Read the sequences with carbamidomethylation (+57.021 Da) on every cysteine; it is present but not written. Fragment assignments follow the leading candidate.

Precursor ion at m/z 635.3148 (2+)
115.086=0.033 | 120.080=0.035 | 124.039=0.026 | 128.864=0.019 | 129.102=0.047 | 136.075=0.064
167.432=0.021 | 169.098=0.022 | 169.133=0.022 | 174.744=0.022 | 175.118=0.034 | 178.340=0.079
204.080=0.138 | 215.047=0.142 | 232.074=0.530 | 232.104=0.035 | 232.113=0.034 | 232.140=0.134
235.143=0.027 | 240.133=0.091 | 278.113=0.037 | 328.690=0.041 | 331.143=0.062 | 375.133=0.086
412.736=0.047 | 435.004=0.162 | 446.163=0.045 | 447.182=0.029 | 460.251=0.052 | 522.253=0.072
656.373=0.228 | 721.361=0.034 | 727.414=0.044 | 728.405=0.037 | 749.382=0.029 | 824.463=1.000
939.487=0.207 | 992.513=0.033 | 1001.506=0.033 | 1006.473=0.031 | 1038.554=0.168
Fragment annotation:
824.463 → y8
232.074 → b2
656.373 → y6
939.487 → y9
1038.554 → y10
204.080 → a2
232.140 → y2
375.133 → internal CVD
331.143 → b3
460.251 → y4
412.736 → y8²⁺
727.414 → y7
328.690 → y6²⁺
175.118 → y1
169.098 → internal PA
Assignment: ACVDPAPVIDGR 99%
Modifications: only the fixed ones | Formula: C53H88N16O18S | Calculated monoisotopic mass: 1268.6183 Da | Error: -2.6 ppm | Intensity explained: 69% | Bond coverage: 8 of 11 | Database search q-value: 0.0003 | Order not fixed by the main ion series: A1-C2, P7-V8, I9-D10

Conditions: In terms of species, the sample is from Arabidopsis thaliana. Sample details: treatment: anti-FLAG immunoprecipitation. Proteolytic enzyme: trypsin. Instrument used: Orbitrap Fusion Lumos. Fragmentation used: HCD.